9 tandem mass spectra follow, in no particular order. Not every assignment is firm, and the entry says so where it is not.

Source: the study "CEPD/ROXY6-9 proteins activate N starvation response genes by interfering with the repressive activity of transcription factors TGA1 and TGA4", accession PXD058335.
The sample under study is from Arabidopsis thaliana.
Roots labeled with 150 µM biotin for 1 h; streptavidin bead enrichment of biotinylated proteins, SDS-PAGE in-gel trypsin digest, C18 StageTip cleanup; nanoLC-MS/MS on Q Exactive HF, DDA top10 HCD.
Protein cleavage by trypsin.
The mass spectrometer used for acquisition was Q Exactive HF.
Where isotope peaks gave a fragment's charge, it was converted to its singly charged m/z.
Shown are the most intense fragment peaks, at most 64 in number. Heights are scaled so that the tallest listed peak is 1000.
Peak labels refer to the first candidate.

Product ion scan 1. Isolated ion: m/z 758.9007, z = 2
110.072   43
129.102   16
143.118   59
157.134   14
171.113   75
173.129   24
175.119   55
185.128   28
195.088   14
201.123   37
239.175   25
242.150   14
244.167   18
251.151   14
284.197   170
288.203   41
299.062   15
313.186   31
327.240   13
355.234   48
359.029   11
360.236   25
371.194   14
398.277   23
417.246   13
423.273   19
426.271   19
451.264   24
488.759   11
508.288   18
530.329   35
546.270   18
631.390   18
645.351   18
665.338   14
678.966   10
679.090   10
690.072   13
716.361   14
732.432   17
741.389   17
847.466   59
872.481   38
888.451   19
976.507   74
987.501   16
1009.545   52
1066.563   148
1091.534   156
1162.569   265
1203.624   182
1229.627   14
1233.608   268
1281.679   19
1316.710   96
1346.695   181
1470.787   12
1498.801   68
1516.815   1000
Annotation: a_2 (143.118); LA-CO internal (157.134); b_2 (171.113); y_1 (175.119); LA internal (185.128); b_3 (284.197); a_4 (327.240); b_4 (355.234); y_3 (360.236); LAAD internal (371.194); a_5 (398.277); b_5 (426.271); y_9++ (488.759); y_10++ (546.270); y_6 (631.390); y_13-NH3++ (665.338); y_7 (732.432); y_8 (847.466); y_9 (976.507); y_10 (1091.534); y_11 (1162.569); y_12 (1233.608); y_13 (1346.695)
Possible peptides:
  GILAADES(fo)TGTIGKR (85%)
  anything else (15%)
Elemental formula: C63H109N19O24
Error: -1.6 ppm
Intensity explained: 43%
Cleavages seen: 10 of 14
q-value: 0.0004
Residues whose order the peaks leave open: G1-I2, G10-I12, G13-K14

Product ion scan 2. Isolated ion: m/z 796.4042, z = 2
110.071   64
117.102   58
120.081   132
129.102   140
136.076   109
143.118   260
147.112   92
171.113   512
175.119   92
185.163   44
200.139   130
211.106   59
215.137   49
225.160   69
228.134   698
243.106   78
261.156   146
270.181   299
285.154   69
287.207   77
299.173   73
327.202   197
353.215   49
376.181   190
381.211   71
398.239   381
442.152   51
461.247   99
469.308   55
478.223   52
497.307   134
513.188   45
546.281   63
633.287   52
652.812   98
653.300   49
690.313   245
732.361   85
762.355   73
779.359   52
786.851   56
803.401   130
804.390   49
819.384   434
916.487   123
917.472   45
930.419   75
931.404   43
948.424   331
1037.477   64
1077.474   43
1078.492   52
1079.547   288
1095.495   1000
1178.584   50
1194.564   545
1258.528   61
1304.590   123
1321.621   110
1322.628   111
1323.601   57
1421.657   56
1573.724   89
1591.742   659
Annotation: F immonium (120.081); y_1-H2O (129.102); a_2 (143.118); y_1 (147.112); b_2 (171.113); VQ-CO internal (200.139); VQ internal (228.134); y_2 (261.156); b_3 (270.181); VVQ internal (327.202); y_3 (376.181); b_4-NH3 (381.211); b_4 (398.239); b_5 (497.307); y_5 (546.281); y_12-H2O++ (652.812); y_12-NH3++ (653.300); y_7 (762.355); y_8 (819.384); y_9-H2O (930.419); y_9-NH3 (931.404); y_9 (948.424); y_10-H2O (1077.474); y_10 (1095.495); y_11 (1194.564); y_12 (1322.628)
Possible peptides:
  AVVQVFEGTS(fo)GIDNK (55%)
  AVVQVFEGT(fo)SGIDNK (35%)
The doubt is over which residue is modified.

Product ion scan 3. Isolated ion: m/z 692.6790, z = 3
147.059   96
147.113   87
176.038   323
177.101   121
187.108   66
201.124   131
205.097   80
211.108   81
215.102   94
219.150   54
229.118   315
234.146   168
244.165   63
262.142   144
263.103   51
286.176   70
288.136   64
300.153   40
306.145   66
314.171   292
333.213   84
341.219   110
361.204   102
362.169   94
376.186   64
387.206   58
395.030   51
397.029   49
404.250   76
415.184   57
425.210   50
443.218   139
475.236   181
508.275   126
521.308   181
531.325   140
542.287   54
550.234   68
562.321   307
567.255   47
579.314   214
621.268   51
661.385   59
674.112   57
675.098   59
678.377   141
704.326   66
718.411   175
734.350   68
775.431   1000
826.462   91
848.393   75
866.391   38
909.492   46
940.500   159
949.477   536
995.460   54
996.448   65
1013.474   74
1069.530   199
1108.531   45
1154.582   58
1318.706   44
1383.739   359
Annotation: none
Possible peptides: not identified

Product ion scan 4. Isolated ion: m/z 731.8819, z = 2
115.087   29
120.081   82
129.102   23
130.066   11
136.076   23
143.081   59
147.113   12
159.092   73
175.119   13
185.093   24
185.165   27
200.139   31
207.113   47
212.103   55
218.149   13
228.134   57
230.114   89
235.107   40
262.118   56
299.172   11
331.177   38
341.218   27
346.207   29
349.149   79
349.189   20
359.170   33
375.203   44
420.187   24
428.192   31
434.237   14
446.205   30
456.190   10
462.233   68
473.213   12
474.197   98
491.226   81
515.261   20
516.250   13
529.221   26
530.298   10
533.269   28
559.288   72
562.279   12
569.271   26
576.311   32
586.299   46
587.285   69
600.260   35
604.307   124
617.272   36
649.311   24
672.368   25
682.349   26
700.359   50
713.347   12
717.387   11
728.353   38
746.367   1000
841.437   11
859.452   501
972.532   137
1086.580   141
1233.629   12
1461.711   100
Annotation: a_2 (115.087); F immonium (120.081); y_1-H2O (129.102); b_2 (143.081); y_1 (147.113); PS internal (185.093); y_2-H2O (200.139); SF-CO internal (207.113); b_3-H2O (212.103); y_2 (218.149); NI internal (228.134); b_3 (230.114); SF internal (235.107); FN internal (262.118); NII internal (341.218); y_4 (346.207); SFN internal (349.149); b_4-H2O (359.170); FNI internal (375.203); ASFN internal (420.187); SFNI internal (462.233); b_5-H2O (473.213); b_5-NH3 (474.197); b_5 (491.226); PSS(fo)TGA internal (529.221); y_6 (562.279); a_6 (576.311); b_6-H2O (586.299); b_6-NH3 (587.285); b_6 (604.307); y_7 (649.311); b_7-NH3 (700.359); b_7 (717.387); y_8-H2O (728.353); y_8 (746.367); y_9-H2O (841.437); y_9 (859.452); y_10 (972.532); y_11 (1086.580); y_12 (1233.629)
Possible peptides:
  AASFNIIPSS(fo)TGAAK (55%)
  AASFNIIPSST(fo)GAAK (30%)
  anything else (15%)
The doubt is over which residue is modified.

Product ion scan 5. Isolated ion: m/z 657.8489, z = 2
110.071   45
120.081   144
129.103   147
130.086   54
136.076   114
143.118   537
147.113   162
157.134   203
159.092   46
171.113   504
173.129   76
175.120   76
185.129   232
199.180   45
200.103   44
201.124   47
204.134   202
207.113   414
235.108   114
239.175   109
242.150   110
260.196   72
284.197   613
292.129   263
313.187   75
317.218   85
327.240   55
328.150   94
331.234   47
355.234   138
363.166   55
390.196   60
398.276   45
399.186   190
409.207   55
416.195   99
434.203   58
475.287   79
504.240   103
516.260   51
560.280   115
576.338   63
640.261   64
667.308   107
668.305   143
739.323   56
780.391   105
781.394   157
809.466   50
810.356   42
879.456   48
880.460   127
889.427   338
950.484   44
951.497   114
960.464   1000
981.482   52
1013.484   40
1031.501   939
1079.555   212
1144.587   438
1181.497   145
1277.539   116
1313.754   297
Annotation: y_1-H2O (129.103); y_1-NH3 (130.086); a_2 (143.118); y_1 (147.113); LA-CO internal (157.134); b_2 (171.113); LA internal (185.129); y_2 (204.134); b_3 (284.197); y_3 (317.218); a_4 (327.240); b_4 (355.234); y_5 (475.287); y_11++ (516.260); y_6 (576.338); y_9 (889.427); y_10 (960.464); y_11-H2O (1013.484); y_11 (1031.501); y_12 (1144.587)
Possible peptides:
  GILAAD(-h2o)ESTGTIGK (65%)
  GILAADE(-h2o)STGTIGK (15%)
  GILAADES(-h2o)TGTIGK (10%)
The doubt is over which residue is modified.

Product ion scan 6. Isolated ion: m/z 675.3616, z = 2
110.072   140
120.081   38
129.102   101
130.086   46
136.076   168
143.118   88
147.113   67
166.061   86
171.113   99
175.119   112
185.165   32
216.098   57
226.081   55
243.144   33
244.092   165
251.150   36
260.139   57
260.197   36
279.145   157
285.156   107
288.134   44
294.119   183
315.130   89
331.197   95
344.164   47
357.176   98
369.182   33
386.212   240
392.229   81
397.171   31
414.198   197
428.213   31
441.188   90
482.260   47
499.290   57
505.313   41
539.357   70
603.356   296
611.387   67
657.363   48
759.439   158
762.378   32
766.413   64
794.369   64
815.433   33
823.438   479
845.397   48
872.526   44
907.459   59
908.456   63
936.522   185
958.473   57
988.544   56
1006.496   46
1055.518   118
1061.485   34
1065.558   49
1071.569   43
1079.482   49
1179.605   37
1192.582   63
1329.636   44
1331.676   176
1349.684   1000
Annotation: none
Possible peptides: no confident match

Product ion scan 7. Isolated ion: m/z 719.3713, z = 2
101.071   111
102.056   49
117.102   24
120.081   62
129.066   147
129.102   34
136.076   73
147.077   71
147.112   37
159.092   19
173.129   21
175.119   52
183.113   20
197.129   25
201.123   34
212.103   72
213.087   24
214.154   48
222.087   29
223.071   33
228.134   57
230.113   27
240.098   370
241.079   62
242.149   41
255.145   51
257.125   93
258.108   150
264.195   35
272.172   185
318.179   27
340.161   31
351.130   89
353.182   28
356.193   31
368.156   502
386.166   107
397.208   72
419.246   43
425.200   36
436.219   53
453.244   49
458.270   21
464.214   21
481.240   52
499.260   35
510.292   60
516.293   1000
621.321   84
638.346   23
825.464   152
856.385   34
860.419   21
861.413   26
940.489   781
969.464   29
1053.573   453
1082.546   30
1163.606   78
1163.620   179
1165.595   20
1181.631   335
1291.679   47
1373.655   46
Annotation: none
Possible peptides: no peptide assigned

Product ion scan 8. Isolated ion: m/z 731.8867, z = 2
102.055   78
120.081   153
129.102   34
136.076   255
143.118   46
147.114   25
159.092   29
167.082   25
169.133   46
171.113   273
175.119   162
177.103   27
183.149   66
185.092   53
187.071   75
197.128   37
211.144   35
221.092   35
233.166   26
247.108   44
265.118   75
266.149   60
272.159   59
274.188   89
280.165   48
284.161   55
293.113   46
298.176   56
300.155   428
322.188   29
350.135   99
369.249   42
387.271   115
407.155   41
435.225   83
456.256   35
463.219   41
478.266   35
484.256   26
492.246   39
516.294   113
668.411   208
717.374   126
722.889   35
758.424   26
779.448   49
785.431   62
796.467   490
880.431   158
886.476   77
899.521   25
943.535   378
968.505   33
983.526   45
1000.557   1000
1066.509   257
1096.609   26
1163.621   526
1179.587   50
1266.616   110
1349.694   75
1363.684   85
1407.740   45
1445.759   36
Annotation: E immonium (102.055); F immonium (120.081); Y immonium (136.076); a_2 (143.118); b_2 (171.113); y_1 (175.119); GE internal (187.071); YG internal (221.092); EY-CO internal (265.118); a_3 (272.159); y_2 (274.188); EY internal (293.113); b_3 (300.155); GEY internal (350.135); y_3 (387.271); GEYG internal (407.155); a_4 (435.225); b_4 (463.219); y_6 (668.411); precursor-H2O++ (722.889); y_7-NH3 (779.448); y_7 (796.467); y_8 (943.535); y_9-NH3 (983.526); y_9 (1000.557); y_10 (1163.621); y_12 (1349.694)
Possible peptides:
  LGEYGFQN(-nh3)ALIVR (70%)
  anything else (30%)

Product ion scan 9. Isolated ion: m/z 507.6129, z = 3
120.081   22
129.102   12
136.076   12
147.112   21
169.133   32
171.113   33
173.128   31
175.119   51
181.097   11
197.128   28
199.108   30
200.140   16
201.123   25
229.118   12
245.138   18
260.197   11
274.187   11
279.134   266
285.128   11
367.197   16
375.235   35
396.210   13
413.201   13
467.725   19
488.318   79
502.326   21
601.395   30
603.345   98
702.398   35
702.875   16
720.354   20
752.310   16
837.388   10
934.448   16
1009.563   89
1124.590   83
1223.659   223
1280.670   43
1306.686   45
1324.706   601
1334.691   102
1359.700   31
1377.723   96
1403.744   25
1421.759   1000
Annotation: none
Possible peptides: no confident match